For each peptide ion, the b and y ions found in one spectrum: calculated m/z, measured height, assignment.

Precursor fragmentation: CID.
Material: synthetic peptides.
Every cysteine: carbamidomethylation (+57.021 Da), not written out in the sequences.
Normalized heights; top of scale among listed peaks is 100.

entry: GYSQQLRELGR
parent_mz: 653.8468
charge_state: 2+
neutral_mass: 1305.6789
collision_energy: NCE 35
mz: [221.092, 232.140, 308.124, 345.224, 372.230, 417.217, 436.183, 436.259, 474.267, 481.738, 500.288, 538.280, 543.804, 564.241, 566.791, 625.336, 630.368, 677.325, 743.452, 833.426, 871.511, 962.469, 999.569, 1075.553, 1086.601, 1132.575]
intensity: [14, 17, 9, 98, 5, 2, 12, 12, 61, 2, 16, 1, 22, 9, 2, 11, 11, 6, 8, 33, 3, 100, 2, 34, 2, 60]
label: ["b2", "y2", "b3", "y3", "y6^2", "b7^2", "b4", "y7^2", "y4", "b8^2", "y8^2", "b9^2", "y9^2", "b5", "b10^2", "y10^2", "y5", "b6", "y6", "b7", "y7", "b8", "y8", "b9", "y9", "b10"]

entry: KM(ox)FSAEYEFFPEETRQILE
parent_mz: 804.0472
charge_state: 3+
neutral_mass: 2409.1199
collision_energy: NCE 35
mz: [261.145, 276.138, 374.229, 380.222, 423.206, 437.194, 444.743, 502.287, 509.264, 510.238, 557.791, 575.250, 581.275, 631.325, 648.784, 658.388, 697.310, 704.859, 710.318, 759.436, 761.832, 769.380, 826.353, 873.381, 876.877, 888.479, 915.433, 954.927, 994.468, 1002.424, 1017.521, 1018.957, 1068.002, 1075.499, 1114.574, 1132.041, 1141.520, 1149.492, 1261.642, 1296.561, 1393.613, 1408.711]
intensity: [6, 2, 2, 1, 1, 1, 1, 4, 1, 2, 11, 3, 1, 6, 15, 4, 3, 4, 3, 6, 4, 5, 4, 1, 2, 2, 2, 12, 1, 2, 2, 16, 2, 100, 9, 26, 1, 4, 2, 4, 1, 1]
label: ["y2", "b2", "y3", "y6^2", "b3", "b7^2", "y7^2", "y4", "y8^2", "b4", "y9^2", "b9^2", "b5", "y10^2", "b10^2", "y5", "b11^2", "y11^2", "b6", "y6", "b12^2", "y12^2", "b13^2", "b7", "b14^2", "y7", "y14^2", "b15^2", "y16^2", "b8", "y8", "b16^2", "y17^2", "b17^2", "y9", "b18^2", "y18^2", "b9", "y10", "b10", "b11", "y11"]

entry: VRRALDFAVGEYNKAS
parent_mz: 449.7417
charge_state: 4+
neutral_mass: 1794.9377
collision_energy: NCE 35
mz: [138.097, 177.087, 199.471, 210.116, 237.814, 242.161, 256.177, 286.836, 291.648, 305.182, 310.515, 343.538, 356.169, 356.217, 362.545, 384.680, 412.278, 419.225, 434.214, 459.914, 465.269, 483.315, 514.263, 514.804, 540.627, 543.267, 543.314, 564.306, 566.297, 582.288, 600.780, 607.836, 657.322, 689.367, 711.331, 711.426, 746.389, 768.352, 810.436, 867.421]
intensity: [1, 1, 1, 1, 1, 1, 1, 1, 21, 3, 1, 9, 8, 8, 15, 30, 9, 28, 11, 4, 73, 1, 2, 100, 30, 75, 75, 37, 2, 55, 2, 95, 1, 5, 3, 3, 3, 8, 13, 1]
label: ["b3^3", "y2", "b5^3", "y4^2", "b6^3", "b4^2", "b2", "b7^3", "y5^2", "y3", "b8^3", "b9^3", "y6^2", "b6^2", "b10^3", "y7^2", "b3", "y4", "y8^2", "b12^3", "b8^2", "b4", "y14^3", "b9^2", "b14^3", "y10^2", "b10^2", "b15^3", "y15^3", "y5", "y11^2", "b11^2", "y12^2", "b12^2", "y6", "b6", "b13^2", "y7", "b14^2", "y8"]

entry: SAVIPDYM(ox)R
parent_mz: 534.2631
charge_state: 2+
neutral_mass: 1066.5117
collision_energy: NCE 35
mz: [159.076, 175.119, 258.145, 300.626, 322.154, 349.152, 371.229, 405.694, 455.229, 468.282, 485.218, 490.747, 583.309, 600.245, 697.297, 746.372, 810.381, 893.407, 909.450]
intensity: [1, 1, 28, 1, 1, 5, 32, 7, 7, 1, 1, 1, 1, 1, 100, 1, 15, 1, 2]
label: ["b2", "y1", "b3", "y4^2", "y2", "y5^2", "b4", "y6^2", "y7^2", "b5", "y3", "y8^2", "b6", "y4", "y5", "b7", "y6", "b8", "y7"]

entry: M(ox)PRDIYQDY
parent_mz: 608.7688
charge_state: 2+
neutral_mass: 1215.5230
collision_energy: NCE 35
mz: [182.081, 245.095, 258.615, 297.108, 315.157, 396.689, 401.197, 425.167, 460.718, 486.725, 516.224, 518.232, 535.251, 588.230, 629.308, 701.314, 792.371, 816.341, 920.429, 972.442, 1035.456, 1069.495]
intensity: [5, 1, 1, 29, 1, 2, 2, 10, 12, 4, 2, 100, 1, 10, 20, 1, 29, 1, 49, 1, 17, 1]
label: ["y1", "b2", "b4^2", "y2", "b5^2", "b6^2", "b3", "y3", "b7^2", "y7^2", "b4", "b8^2", "y8^2", "y4", "b5", "y5", "b6", "y6", "b7", "y7", "b8", "y8"]

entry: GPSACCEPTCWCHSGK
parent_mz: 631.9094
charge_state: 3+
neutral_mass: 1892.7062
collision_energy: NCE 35
mz: [204.134, 214.616, 242.114, 291.166, 294.632, 313.151, 387.671, 428.225, 467.687, 473.181, 518.210, 566.737, 588.256, 631.258, 633.212, 711.273, 762.255, 774.335, 791.289, 802.281, 826.807, 845.797, 859.307, 870.323, 874.308, 918.850, 934.366, 960.355, 1035.413, 1120.386, 1132.466, 1261.509, 1306.465, 1421.540, 1466.496]
intensity: [1, 1, 3, 3, 1, 3, 1, 3, 4, 3, 1, 25, 7, 1, 1, 40, 7, 9, 69, 3, 64, 3, 1, 100, 1, 1, 6, 3, 2, 1, 5, 1, 1, 1, 1]
label: ["y2", "y4^2", "b3", "y3", "y5^2", "b4", "y6^2", "y4", "y7^2", "b5", "y8^2", "y9^2", "y5", "y10^2", "b6", "y11^2", "b7", "y6", "y12^2", "b13^2", "y13^2", "b14^2", "b8", "y14^2", "b15^2", "y15^2", "y7", "b9", "y8", "b10", "y9", "y10", "b11", "y11", "b12"]

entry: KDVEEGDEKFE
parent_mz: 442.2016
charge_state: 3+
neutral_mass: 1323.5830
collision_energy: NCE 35
mz: [148.060, 172.102, 212.116, 244.129, 276.637, 295.129, 301.145, 329.656, 334.150, 343.198, 362.661, 423.224, 427.182, 451.691, 472.240, 491.704, 515.738, 552.266, 589.272, 598.751, 601.283, 658.304, 667.293, 724.315, 773.331, 853.357, 902.374, 1030.469]
intensity: [24, 1, 1, 15, 14, 5, 22, 25, 27, 15, 48, 21, 27, 7, 34, 5, 16, 45, 100, 5, 34, 9, 18, 12, 6, 1, 1, 1]
label: ["y1", "b3^2", "y3^2", "b2", "y4^2", "y2", "b5^2", "b6^2", "y5^2", "b3", "y6^2", "y3", "y7^2", "b8^2", "b4", "y8^2", "b9^2", "y4", "b10^2", "y10^2", "b5", "b6", "y5", "y6", "b7", "y7", "b8", "b9"]

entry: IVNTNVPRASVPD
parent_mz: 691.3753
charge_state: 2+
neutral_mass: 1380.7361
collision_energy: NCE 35
mz: [213.160, 231.098, 327.203, 330.166, 371.198, 417.198, 428.250, 447.761, 483.280, 488.235, 526.796, 528.278, 542.293, 576.330, 585.299, 624.857, 634.833, 641.362, 644.336, 738.414, 741.389, 840.457, 894.516, 954.500, 965.553, 1052.585, 1055.548, 1151.653, 1169.591, 1268.659]
intensity: [1, 34, 1, 2, 1, 1, 1, 1, 1, 1, 3, 1, 3, 9, 4, 13, 4, 13, 1, 1, 28, 6, 1, 5, 2, 7, 2, 100, 3, 1]
label: ["b2", "y2", "b3", "y3", "y7^2", "y4", "b4", "b8^2", "b9^2", "y5", "b10^2", "y10^2", "b5", "b11^2", "y11^2", "b12^2", "y12^2", "b6", "y6", "b7", "y7", "y8", "b8", "y9", "b9", "b10", "y10", "b11", "y11", "y12"]

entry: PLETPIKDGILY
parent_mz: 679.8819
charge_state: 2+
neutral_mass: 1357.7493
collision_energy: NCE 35
mz: [211.144, 295.165, 340.187, 390.237, 408.249, 411.242, 441.234, 465.271, 476.261, 510.292, 532.803, 538.287, 574.814, 580.298, 589.345, 631.356, 651.371, 708.393, 779.466, 821.477, 894.493, 918.529, 951.515, 1019.577, 1064.599, 1148.620, 1177.683, 1261.704]
intensity: [7, 33, 17, 1, 1, 4, 32, 23, 3, 4, 100, 6, 7, 27, 74, 2, 41, 12, 15, 6, 11, 41, 3, 14, 80, 16, 17, 1]
label: ["b2", "y2", "b3", "b7^2", "y3", "y7^2", "b4", "y4", "b9^2", "y9^2", "b10^2", "b5", "y10^2", "y5", "b11^2", "y11^2", "b6", "y6", "b7", "y7", "b8", "y8", "b9", "y9", "b10", "y10", "b11", "y11"]

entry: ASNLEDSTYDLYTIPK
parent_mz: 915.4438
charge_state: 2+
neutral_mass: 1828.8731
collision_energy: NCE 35
mz: [273.119, 357.250, 386.203, 458.297, 515.246, 557.295, 621.361, 630.273, 658.324, 717.305, 722.846, 734.445, 779.388, 818.353, 836.409, 849.472, 879.925, 981.416, 1012.535, 1096.443, 1113.583, 1200.615, 1209.527, 1315.642, 1372.590, 1444.684, 1473.638, 1557.768, 1586.722, 1671.811, 1683.775]
intensity: [2, 16, 9, 29, 14, 1, 50, 16, 1, 9, 1, 20, 1, 13, 5, 59, 3, 14, 68, 12, 47, 58, 26, 96, 37, 71, 28, 9, 100, 1, 1]
label: ["b3", "y3", "b4", "y4", "b5", "y9^2", "y5", "b6", "y11^2", "b7", "y12^2", "y6", "y13^2", "b8", "y14^2", "y7", "y15^2", "b9", "y8", "b10", "y9", "y10", "b11", "y11", "b12", "y12", "b13", "y13", "b14", "y14", "b15"]

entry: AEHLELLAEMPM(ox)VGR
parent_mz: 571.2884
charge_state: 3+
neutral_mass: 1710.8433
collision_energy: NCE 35
mz: [175.119, 201.087, 226.119, 232.140, 239.626, 288.152, 290.640, 331.209, 338.146, 347.182, 353.672, 403.724, 418.194, 439.243, 451.230, 453.712, 478.244, 503.764, 510.254, 566.796, 569.284, 575.297, 580.273, 617.810, 631.318, 691.328, 693.357, 706.337, 740.862, 756.389, 769.373, 806.441, 835.380, 877.478, 906.417, 1006.520, 1137.561, 1261.628]
intensity: [2, 4, 1, 6, 1, 65, 1, 10, 2, 1, 32, 10, 10, 26, 5, 12, 11, 100, 4, 1, 1, 6, 3, 4, 3, 9, 10, 36, 17, 11, 13, 29, 23, 14, 7, 66, 17, 1]
label: ["y1", "b2", "b4^2", "y2", "y4^2", "y5^2", "b5^2", "y3", "b3", "b6^2", "y6^2", "b7^2", "y7^2", "b8^2", "b4", "y8^2", "y4", "b9^2", "y9^2", "y10^2", "b10^2", "y5", "b5", "b11^2", "y11^2", "b12^2", "b6", "y6", "b13^2", "y13^2", "b14^2", "b7", "y7", "b8", "y8", "b9", "b10", "y11"]

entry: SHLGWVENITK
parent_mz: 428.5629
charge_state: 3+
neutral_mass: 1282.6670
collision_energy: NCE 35
mz: [147.113, 181.126, 198.106, 225.098, 238.147, 248.160, 291.145, 302.669, 338.182, 340.679, 352.203, 361.245, 395.204, 405.201, 445.243, 462.222, 473.753, 475.287, 518.764, 530.295, 569.288, 581.283, 604.330, 680.352, 703.398, 809.394, 923.437, 1036.521]
intensity: [8, 1, 1, 5, 3, 13, 16, 15, 4, 68, 34, 6, 3, 34, 1, 5, 1, 30, 16, 2, 25, 30, 100, 14, 6, 2, 1, 1]
label: ["y1", "y3^2", "b4^2", "b2", "y4^2", "y2", "b5^2", "y5^2", "b3", "b6^2", "y6^2", "y3", "b4", "b7^2", "y7^2", "b8^2", "y8^2", "y4", "b9^2", "y9^2", "b10^2", "b5", "y5", "b6", "y6", "b7", "b8", "b9"]